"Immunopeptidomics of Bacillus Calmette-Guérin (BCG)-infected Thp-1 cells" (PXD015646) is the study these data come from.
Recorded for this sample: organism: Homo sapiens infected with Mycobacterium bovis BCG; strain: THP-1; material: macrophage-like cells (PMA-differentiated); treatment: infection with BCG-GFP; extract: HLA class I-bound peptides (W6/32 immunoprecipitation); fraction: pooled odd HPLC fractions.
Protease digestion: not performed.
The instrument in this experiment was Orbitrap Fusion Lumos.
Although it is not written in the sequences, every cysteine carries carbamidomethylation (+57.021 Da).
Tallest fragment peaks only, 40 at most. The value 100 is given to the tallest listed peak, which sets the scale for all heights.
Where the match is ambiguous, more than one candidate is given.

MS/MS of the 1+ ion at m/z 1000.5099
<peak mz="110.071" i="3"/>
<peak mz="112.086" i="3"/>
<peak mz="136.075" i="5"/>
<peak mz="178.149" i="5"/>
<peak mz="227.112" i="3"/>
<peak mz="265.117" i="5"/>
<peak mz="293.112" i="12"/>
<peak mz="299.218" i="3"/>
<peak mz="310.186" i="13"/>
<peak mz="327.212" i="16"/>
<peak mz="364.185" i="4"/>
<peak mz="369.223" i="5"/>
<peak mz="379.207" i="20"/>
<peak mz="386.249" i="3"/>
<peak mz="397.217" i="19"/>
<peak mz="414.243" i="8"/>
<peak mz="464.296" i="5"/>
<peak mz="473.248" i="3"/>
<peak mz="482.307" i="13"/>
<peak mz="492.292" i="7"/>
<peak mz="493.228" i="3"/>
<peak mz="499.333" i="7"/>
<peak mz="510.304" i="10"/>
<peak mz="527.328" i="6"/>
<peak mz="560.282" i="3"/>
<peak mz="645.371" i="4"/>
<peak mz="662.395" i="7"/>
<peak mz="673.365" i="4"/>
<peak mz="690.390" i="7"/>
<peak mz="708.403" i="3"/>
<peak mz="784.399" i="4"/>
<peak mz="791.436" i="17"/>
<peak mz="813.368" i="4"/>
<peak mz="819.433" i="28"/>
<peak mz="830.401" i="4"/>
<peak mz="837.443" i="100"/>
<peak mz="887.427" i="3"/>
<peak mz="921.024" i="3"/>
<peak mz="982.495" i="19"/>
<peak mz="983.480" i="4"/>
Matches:
1. LGRSIYEY (firm, 99%)
Theoretical neutral mass: 999.5025 Da | Precursor mass error: +0.1 ppm | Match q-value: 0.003 | Protein: Hypoxia-inducible factor 1-alpha (HIF1A, Q16665)
Fragment assignments:
* 819.433 = b(7)
* 982.495 = prec-H2O
* 397.217 = b(4)-NH3
* 791.436 = a(7)
* 327.212 = b(3)
* 293.112 = y(2)-H2O
* 510.304 = b(5)-NH3
* 414.243 = b(4)
* 690.390 = b(6)
* 499.333 = a(5)
* 662.395 = a(6)
* 527.328 = b(5)
* 136.075 = imm Y
* 983.480 = prec-NH3
* 830.401 = y(6)
* 813.368 = y(6)-NH3
* 673.365 = b(6)-NH3
* 364.185 = internal SIY
* 386.249 = a(4)
* 112.086 = imm R-NH3
* 299.218 = a(3)
* 493.228 = internal SIYE
* 887.427 = y(7)